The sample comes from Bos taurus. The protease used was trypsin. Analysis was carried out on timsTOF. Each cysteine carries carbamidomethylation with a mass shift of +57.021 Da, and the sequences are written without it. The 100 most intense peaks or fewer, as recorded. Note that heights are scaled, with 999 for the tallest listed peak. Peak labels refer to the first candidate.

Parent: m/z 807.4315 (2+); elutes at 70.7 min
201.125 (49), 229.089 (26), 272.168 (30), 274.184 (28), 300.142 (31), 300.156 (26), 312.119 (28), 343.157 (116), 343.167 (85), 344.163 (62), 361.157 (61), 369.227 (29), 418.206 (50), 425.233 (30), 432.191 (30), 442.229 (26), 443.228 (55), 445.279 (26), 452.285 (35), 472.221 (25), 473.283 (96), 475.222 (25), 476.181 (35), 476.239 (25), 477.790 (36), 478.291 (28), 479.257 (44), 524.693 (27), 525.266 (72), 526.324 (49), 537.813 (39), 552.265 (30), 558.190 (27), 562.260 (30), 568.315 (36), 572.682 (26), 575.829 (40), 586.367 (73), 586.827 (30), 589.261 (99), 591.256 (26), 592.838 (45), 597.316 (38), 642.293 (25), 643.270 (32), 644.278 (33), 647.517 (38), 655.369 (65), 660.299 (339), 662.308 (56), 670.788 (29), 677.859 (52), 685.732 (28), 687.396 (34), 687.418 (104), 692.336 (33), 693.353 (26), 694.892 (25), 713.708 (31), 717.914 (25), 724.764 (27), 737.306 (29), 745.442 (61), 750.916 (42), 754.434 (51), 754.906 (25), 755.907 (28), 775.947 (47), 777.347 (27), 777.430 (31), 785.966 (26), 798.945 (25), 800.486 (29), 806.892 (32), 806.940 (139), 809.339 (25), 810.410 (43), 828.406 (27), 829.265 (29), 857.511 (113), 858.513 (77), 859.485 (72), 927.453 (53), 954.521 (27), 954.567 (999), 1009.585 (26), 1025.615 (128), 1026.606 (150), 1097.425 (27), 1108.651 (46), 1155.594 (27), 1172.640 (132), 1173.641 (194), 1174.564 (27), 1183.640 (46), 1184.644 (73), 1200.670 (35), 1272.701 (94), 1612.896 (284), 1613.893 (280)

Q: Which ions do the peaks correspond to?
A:
201.125	a2+
274.184	y2+
343.157	b3+
432.191	NVM(ox)A internal
442.229	b4+
473.283	y4+
477.790	y9++
478.291	y9++ iso1
525.266	b5-CH4SO+
586.367	y5+
586.827	y11++
589.261	b5+
642.293	b6-H2O+
643.270	b6-NH3+
660.299	b6+
687.418	y6+
693.353	b7-CH4SO+
800.486	y7+
857.511	y8+
858.513	y8+ iso1
927.453	b9+
954.567	y9+
1025.615	y10+
1155.594	y11-NH3+
1172.640	y11+

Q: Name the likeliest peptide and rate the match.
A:
  DLNVM(ox)APGLTIQAVR | 99%

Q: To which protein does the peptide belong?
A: Erlin (ERLIN1, G3N0U8), residues 157 to 171.

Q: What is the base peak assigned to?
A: m/z 954.567 is assigned as y9+, that is, the last 9 residues (PGLTIQAVR), charge 1+.

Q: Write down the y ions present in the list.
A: y2, y4, y5, y6, y7, y8, y9, y10 and y11.

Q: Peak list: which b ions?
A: b3, b4, b5, b6 and b9.